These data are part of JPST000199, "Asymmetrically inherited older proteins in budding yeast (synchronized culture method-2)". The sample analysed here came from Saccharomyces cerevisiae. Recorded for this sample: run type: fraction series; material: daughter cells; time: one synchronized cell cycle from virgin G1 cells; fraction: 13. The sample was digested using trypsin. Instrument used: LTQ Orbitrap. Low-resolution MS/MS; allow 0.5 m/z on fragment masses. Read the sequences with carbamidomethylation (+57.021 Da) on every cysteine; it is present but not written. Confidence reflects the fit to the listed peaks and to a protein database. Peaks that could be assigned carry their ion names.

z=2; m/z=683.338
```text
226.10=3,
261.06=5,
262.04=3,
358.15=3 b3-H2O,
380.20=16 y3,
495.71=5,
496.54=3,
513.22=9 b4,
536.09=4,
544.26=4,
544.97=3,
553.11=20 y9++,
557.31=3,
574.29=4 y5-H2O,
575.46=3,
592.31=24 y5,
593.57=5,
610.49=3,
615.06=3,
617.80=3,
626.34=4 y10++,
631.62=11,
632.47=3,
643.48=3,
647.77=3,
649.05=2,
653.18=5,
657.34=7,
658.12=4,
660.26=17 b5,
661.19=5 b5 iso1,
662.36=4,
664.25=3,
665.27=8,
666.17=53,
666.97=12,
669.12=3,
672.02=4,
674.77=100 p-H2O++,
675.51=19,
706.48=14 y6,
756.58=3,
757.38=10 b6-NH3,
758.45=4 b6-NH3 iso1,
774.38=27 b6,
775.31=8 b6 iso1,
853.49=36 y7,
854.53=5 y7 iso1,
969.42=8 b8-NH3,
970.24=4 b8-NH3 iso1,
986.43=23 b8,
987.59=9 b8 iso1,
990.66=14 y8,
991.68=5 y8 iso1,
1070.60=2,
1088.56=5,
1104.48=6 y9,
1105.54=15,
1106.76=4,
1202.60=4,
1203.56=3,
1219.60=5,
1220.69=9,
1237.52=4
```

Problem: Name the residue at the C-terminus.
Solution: Lysine, symbol K.

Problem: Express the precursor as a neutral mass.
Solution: First m/z − 1.00728, then × 2: 1364.661 Da.

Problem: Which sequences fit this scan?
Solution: NFNHFNPDLNK(+6), 99%

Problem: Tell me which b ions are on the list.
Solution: b4, b5, b6 and b8.